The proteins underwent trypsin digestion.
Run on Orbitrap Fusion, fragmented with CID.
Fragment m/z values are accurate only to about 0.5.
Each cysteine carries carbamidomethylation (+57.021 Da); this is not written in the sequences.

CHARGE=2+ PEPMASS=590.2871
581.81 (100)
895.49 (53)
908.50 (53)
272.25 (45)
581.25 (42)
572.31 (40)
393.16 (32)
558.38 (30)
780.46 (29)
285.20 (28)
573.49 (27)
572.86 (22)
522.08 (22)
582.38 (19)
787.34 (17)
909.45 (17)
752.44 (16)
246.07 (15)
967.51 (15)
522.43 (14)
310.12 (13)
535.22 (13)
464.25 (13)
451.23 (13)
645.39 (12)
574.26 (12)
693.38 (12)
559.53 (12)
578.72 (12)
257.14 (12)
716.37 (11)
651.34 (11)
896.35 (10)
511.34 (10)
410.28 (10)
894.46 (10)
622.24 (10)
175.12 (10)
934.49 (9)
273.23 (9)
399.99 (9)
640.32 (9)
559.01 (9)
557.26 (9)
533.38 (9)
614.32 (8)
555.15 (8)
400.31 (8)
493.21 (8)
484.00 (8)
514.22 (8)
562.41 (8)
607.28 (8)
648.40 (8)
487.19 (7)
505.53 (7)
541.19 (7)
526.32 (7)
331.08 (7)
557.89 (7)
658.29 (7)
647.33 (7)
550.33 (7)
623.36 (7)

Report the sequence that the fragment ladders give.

Precursor record: m/z 590.2871 | charge 2+ | neutral mass 1178.560 Da.

Here is the y series, read from the C-terminus and starting from water plus a proton (19.018):
y1 175.12: +156.10 = R
y2 246.07: +70.95 = A
y3 393.16: +147.09 = F
y4 464.25: +71.09 = A
y5 535.22: +70.97 = A
y7 693.38: +158.16 = a gap, perhaps A + S, or G + T
y8 780.46: +87.08 = S
y9 895.49: +115.03 = D
The gap from the last y ion to the whole peptide (MH+) is 284.08, which corresponds to a gap, perhaps F + H, or H + M(+15.99), or K/Q + R

Here is the b series, read from the N-terminus and starting from a proton (1.007):
b 285.20: +284.19 = a gap, perhaps F + H, or H + M(+15.99), or K/Q + R
b 399.99: +114.79 = D
b 487.19: +87.20 = S
b 645.39: +158.20 = a gap, perhaps A + S, or G + T
b 716.37: +70.98 = A
b 787.34: +70.97 = A
b 934.49: +147.15 = F
Spacing between the final b ion and MH+ minus water: 227.07 = a gap, perhaps A + R, or K/Q + V, or L/I + N

Reading, N- to C-terminus: [284.19 Da]DS[158.20 Da]AAFAR (unresolved stretches are given as masses).

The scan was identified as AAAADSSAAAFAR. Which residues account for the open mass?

The gap of 284.19 is AAAA, calculated 284.148.
The gap of 158.20 is SA, calculated 158.069.
Its calculated mass is 1178.568 Da, and the precursor gives 1178.560.

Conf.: 0.99
Interpreted peaks: 175.12 is y1; 246.07 is y2; 257.14 is a4; 285.20 is b4; 393.16 is y3; 399.99 is b5; 464.25 is y4; 484.00 is y10^2; 487.19 is b6; 535.22 is y5; 581.25 is parent-H2O^2; 645.39 is b8; 693.38 is y7; 716.37 is b9; 780.46 is y8; 787.34 is b10; 895.49 is y9; 896.35 is y9 13C; 934.49 is b11